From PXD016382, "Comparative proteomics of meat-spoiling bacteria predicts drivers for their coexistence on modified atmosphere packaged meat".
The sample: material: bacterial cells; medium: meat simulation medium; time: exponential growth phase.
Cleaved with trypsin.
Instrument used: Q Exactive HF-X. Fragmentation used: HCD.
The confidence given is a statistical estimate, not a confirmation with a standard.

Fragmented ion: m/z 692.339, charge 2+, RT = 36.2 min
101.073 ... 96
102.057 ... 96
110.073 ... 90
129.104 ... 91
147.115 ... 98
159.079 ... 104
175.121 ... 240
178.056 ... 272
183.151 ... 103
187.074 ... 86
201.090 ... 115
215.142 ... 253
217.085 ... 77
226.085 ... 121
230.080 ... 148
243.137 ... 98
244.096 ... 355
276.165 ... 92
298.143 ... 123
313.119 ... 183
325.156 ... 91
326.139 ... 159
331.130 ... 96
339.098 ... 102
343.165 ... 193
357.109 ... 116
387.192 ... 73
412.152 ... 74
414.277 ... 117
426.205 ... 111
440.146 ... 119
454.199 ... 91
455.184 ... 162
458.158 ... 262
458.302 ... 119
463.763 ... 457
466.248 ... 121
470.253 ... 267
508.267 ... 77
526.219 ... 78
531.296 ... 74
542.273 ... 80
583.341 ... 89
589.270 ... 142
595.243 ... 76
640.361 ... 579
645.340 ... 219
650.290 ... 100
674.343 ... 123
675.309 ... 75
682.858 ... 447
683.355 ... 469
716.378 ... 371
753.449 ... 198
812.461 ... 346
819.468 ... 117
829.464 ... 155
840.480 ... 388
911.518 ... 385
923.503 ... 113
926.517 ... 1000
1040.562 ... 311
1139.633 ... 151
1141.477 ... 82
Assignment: N[Ammonia-loss]GSDTPLANENIR (prob. 70%)
Precursor neutral mass: 1382.663 Da
Fragment ions: 926.52 (y8), 463.76 (y8²⁺), 716.38 (y6), 458.16 (b5), 175.12 (y1), 645.34 (y5), 829.46 (y7), 440.15 (b5-H2O), 357.11 (b4), 339.10 (b4-H2O), 650.29 (b7-H2O), 102.06 (immonium E), 531.30 (y4)